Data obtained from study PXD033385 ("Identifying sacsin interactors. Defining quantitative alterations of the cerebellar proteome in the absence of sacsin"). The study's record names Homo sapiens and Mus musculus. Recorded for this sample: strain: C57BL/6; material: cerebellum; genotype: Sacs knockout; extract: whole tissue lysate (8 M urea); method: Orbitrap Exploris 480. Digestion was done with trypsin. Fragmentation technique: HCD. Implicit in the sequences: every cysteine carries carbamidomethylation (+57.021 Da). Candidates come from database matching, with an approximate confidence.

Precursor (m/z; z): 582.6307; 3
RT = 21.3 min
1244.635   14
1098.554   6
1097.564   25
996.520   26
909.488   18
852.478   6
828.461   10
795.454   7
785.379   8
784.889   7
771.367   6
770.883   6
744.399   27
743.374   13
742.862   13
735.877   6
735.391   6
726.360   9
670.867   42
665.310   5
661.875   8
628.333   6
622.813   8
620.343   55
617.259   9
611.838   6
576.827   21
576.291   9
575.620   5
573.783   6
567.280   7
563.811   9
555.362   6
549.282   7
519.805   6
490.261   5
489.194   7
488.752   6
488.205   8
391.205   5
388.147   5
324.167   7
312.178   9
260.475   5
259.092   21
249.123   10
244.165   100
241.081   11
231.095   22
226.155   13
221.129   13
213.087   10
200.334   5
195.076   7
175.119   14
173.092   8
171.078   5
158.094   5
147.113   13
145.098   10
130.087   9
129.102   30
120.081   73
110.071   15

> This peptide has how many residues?
Peptide length = 16 residues.

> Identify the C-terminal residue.
Lysine [K].

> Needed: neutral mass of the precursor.
Mass (neutral) 1744.870 Da, computed as (m/z − 1.00728) × 3.

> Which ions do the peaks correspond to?
147.11: y1 | 244.17: y2 | 828.46: y7 | 519.81: y9^2 | 576.83: y11^2 | 620.34: y12^2 | 670.87: y13^2 | 744.40: y14^2 | 259.09: b2 | 129.10: y1-H2O | 130.09: y1-NH3 | 226.16: y2-H2O | 735.39: y14-H2O^2 | 241.08: b2-H2O | 388.15: b3-H2O | 489.19: b4-H2O | 742.86: b14-H2O^2 | 231.10: a2 | 213.09: int DP | 221.13: int FT-CO | 249.12: int FT | 120.08: Imm-F

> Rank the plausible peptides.
EEFTSGGPLGQKRDPK
Probability: 99%

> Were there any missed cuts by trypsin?
The missed-cleavage count is 2, with no cut after K12 and R13.

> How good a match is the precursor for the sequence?
Using the theoretical m/z of 582.6321, one obtains an error of -2.4 ppm.

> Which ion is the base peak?
The peak at m/z 244.165 is y2: the last 2 residues (PK), charge 1+.

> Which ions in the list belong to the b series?
b2.